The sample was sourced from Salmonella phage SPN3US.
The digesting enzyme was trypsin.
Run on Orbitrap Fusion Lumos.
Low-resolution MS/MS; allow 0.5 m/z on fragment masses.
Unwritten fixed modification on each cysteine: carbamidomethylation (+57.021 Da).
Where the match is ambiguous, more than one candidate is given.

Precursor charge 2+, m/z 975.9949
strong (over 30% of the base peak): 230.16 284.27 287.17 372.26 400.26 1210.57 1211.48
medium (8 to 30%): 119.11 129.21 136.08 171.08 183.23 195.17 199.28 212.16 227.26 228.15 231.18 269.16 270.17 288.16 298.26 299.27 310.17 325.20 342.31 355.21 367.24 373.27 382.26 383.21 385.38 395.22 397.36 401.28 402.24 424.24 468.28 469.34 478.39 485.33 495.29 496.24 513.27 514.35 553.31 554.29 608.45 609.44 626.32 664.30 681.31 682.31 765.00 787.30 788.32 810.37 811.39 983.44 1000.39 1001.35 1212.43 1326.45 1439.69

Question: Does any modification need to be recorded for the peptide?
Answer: Yes, the peptide carries oxidation to kynurenine on W10.

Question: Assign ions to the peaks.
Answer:
y2 +YK	310.17
y3 +N	424.24
y4 +E	553.31
y5 +Q	681.31
y6 +E	810.37
y7 +W(kyn)	1000.39
y9 +PI	1210.57
b2 +TQ	230.16
b3 +G	287.17
b4 +L	400.26
b5 +L	513.27
b6 +L	626.32
y1-H2O	129.21
y5-NH3	664.30
y7-NH3	983.44
b2-H2O	212.16
b3-H2O	269.16
b3-NH3	270.17
b4-H2O	382.26
b5-H2O	495.29
b6-H2O	608.45
a4	372.26
a5	485.33
imm Y	136.08
b5 isotope	514.35
y6 isotope	811.39

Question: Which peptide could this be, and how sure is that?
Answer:
  TQGLLLDPIW(kyn)EQENYK, probability 90%

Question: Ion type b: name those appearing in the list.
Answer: b2, b3, b4, b5 and b6.

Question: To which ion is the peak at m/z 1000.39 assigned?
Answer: The m/z 1000.39 peak is y7, meaning the last 7 residues (WEQENYK), charge 1+.

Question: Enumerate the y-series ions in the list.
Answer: y2, y3, y4, y5, y6, y7 and y9.

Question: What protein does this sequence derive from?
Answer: Putative major capsid protein (SPN3US_0075, G5DEG8), residues 448 to 463.